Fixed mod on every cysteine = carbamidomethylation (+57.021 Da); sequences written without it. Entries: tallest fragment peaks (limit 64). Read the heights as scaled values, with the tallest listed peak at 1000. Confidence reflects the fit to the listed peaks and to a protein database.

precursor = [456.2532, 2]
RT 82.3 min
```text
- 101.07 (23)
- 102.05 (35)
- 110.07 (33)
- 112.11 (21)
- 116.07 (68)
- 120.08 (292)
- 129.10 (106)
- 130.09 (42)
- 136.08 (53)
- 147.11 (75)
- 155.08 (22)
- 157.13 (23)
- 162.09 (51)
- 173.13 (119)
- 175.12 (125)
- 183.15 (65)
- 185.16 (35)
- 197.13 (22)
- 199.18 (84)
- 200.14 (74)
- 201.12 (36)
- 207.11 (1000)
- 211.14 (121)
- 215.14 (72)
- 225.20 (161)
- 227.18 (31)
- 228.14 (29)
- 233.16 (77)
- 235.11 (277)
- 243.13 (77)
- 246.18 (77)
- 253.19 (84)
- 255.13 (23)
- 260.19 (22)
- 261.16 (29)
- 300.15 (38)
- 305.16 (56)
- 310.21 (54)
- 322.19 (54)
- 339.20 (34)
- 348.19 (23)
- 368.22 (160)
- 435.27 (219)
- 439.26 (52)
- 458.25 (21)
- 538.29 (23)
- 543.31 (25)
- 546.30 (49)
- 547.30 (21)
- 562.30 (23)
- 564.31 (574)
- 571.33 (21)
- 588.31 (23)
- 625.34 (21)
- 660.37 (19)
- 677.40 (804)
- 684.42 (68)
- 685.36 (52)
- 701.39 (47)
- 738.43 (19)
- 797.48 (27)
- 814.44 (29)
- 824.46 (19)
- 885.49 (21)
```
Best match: SFIEIFR
Match confidence: high
Could also be: n/a
Monoisotopic mass: 910.4913 Da
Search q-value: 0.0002
Residues whose order the peaks leave open: none
Matched peaks: y1 175.12, y2 322.19, y3 435.27, y4 564.31, y5 677.40, y5 2+ 339.20, y6 824.46, b2 235.11, b3 348.19, y2-NH3 305.16, y4-H2O 546.30, y5-NH3 660.37, a2 207.11, IE-CO internal 215.14, FI-CO internal 233.16, IE internal 243.13, FI internal 261.16, imm(E) 102.05, imm(F) 120.08

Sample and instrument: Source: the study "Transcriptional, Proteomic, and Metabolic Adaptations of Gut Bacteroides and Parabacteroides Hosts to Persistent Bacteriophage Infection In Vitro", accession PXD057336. The protease here was trypsin. The spectra come from Orbitrap Exploris 480, and fragmentation was by HCD.